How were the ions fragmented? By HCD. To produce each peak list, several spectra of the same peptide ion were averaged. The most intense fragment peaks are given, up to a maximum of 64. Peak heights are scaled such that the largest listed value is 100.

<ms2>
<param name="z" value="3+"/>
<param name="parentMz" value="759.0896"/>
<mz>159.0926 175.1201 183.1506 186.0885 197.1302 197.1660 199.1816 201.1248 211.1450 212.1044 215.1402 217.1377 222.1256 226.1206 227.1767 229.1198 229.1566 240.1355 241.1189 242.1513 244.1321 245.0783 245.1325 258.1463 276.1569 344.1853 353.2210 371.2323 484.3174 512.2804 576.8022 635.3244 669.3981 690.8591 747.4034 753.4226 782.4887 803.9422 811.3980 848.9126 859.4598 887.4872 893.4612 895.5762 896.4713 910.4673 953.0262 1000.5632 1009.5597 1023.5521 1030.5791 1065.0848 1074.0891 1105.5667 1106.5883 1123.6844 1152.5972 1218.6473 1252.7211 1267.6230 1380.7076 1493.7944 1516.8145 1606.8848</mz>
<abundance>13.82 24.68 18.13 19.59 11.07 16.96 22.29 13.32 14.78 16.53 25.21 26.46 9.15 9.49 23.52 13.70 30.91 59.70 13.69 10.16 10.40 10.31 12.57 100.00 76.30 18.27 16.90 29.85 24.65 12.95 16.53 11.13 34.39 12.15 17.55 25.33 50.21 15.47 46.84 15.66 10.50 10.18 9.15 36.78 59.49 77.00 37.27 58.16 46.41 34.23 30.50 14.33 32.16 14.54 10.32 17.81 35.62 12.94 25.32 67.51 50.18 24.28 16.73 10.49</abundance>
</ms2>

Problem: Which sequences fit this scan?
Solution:
1. KELLGQLLLDEIVTRYDEK, probability 99%

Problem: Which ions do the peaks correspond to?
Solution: int GQ at 186.09; int LL-CO at 199.18; int VT at 201.12; int LL at 227.18; int LD at 229.12; b(2)-H2O at 240.14; b(2)-NH3 at 241.12; int QL at 242.15; int DE at 245.08; b(2) at 258.15; y(2) at 276.16; b(3)-H2O at 353.22; b(3) at 371.23; b(4) at 484.32; y(8)²⁺ at 512.28; y(9)²⁺ at 576.80; b(6) at 669.40; y(11)²⁺ at 690.86; y(12)²⁺ at 747.40; p-NH3³⁺ at 753.42; b(7) at 782.49; y(13)²⁺ at 803.94; y(6) at 811.40; y(14)-NH3²⁺ at 859.46; y(7) at 910.47; y(16)²⁺ at 953.03; b(17)²⁺ at 1000.56; y(17)²⁺ at 1009.56; y(8) at 1023.55; b(18)²⁺ at 1065.08; y(18)²⁺ at 1074.09; b(10) at 1123.68; y(9) at 1152.60; b(11) at 1252.72; y(10) at 1267.62; y(11) at 1380.71; y(12) at 1493.79; y(13) at 1606.88

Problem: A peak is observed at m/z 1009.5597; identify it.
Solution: m/z 1009.5597 is assigned as y(17)²⁺, that is, the last 17 residues (LLGQLLLDEIVTRYDEK), charge 2+.

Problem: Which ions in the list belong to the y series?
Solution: y2, y6, y7, y8, y9, y10, y11, y12, y13, y16, y17 and y18.